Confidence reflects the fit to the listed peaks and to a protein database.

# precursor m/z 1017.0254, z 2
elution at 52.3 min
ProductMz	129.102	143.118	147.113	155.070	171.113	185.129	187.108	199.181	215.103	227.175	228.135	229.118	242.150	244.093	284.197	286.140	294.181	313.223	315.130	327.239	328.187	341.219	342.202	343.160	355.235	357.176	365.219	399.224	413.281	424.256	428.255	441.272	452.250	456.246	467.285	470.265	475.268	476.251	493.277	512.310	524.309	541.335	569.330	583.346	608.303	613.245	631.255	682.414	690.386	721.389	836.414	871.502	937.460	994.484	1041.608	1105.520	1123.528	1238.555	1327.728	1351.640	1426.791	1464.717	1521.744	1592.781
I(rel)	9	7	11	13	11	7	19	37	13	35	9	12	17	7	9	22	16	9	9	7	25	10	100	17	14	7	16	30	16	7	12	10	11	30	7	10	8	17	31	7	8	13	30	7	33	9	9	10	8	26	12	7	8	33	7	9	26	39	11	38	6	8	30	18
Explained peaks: y1+ 147.113; y2+ 294.181; y3+ 365.219; y4+ 493.277; y5+ 608.303; y6+ 721.389; y7+ 836.414; y8+ 937.460; y9+ 994.484; y10+ 1123.528; y11+ 1238.555; y12+ 1351.640; y13+ 1464.717; y14+ 1521.744; y15+ 1592.781; b2+ 227.175; b3+ 342.202; b4+ 441.272; b5+ 512.310; b6+ 569.330; b7+ 682.414; y1-H2O+ 129.102; y4-H2O+ 475.268; y4-NH3+ 476.251; y10-H2O+ 1105.520; a2+ 199.181; a6+ 541.335; internal VA-CO 143.118; internal VA 171.113; internal DV-CO 187.108; internal DV 215.103; internal VAG 228.135; internal LD 229.118; internal AGL 242.150; internal DQ 244.093; internal GLL 284.197; internal DVA 286.140; internal DQA 315.130; internal LDV 328.187; internal VAGL 341.219; internal DVAG 343.160; internal AGLL 355.235; internal IDQ 357.176; internal LDVA 399.224
Match: ILDVAGLLDEGTDIDQAFK
Assignment confidence: 99%
Modifications: none | Calculated monoisotopic mass: 2032.0365 Da | Protein match: Na(+)-translocating NADH-quinone reductase subunit C (nqrC, A0A177NBD5) | Order not fixed by the main ion series: none

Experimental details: The sample derives from Methylomonas sp. The sample was digested using trypsin. Acquired on Q Exactive Plus with HCD.